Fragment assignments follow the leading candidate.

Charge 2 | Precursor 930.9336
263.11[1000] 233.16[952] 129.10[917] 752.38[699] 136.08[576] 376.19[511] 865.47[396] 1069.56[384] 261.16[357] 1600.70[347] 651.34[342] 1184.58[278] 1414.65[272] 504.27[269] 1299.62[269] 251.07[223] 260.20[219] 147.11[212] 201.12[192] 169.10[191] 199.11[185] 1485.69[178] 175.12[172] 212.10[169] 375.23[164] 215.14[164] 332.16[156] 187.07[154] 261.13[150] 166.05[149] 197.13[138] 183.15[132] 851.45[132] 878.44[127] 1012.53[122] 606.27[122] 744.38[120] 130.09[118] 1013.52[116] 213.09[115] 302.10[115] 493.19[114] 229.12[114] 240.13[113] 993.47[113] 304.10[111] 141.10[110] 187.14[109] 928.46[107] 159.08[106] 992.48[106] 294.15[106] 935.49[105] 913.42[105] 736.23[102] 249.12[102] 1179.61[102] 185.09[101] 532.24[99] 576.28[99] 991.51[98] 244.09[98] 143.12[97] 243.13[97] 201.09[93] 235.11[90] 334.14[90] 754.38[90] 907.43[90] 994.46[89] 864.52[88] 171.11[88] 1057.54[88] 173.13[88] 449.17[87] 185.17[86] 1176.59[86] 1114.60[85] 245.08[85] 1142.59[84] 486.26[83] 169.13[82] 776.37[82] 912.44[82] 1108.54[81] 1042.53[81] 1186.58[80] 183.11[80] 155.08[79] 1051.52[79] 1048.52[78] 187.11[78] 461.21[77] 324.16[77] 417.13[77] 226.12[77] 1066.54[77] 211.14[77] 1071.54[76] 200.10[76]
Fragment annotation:
- y1-H2O, 129.10
- y1-NH3, 130.09
- y1, 147.11
- a2, 233.16
- y2, 260.20
- b2, 261.16
- int(DAD), 302.10
- int(FDA), 334.14
- y3, 375.23
- b3, 376.19
- int(DADD), 417.13
- int(FDAD), 449.17
- y4-H2O, 486.26
- int(TFED), 493.19
- y4, 504.27
- y5, 651.34
- y6, 752.38
- y7, 865.47
- y8, 1012.53
- y9, 1069.56
- y10, 1184.58
- y11, 1299.62
- y12, 1414.65
- y13, 1485.69
- y14, 1600.70
First choice: LFDADDDGFITFEDLK, 0.99
Precursor error: +3.3 ppm | Bond coverage: 14 of 15 | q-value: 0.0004 | Precursor neutral mass: 1859.853 Da | Order not shown by the fragments: L1-F2

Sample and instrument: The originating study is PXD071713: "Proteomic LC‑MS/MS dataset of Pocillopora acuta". Material from Pocillopora acuta was analysed. The study asks which coral proteins change at the onset of metamorphosis, from swimming planula to the metamorphosis-committed settler (stage 4). Pools of larvae from distinct brooding Pocillopora acuta parent colonies were sampled at both stages to consider maternal carry-over effects. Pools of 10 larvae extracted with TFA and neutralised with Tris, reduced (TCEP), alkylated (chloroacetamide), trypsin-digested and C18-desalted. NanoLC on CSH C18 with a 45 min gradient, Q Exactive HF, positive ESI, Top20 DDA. Recorded for this sample: material: whole larvae (pool of 10); time: planula larva. Enzymatic digestion was performed using trypsin. Fragmentation: HCD; instrument: Q Exactive HF.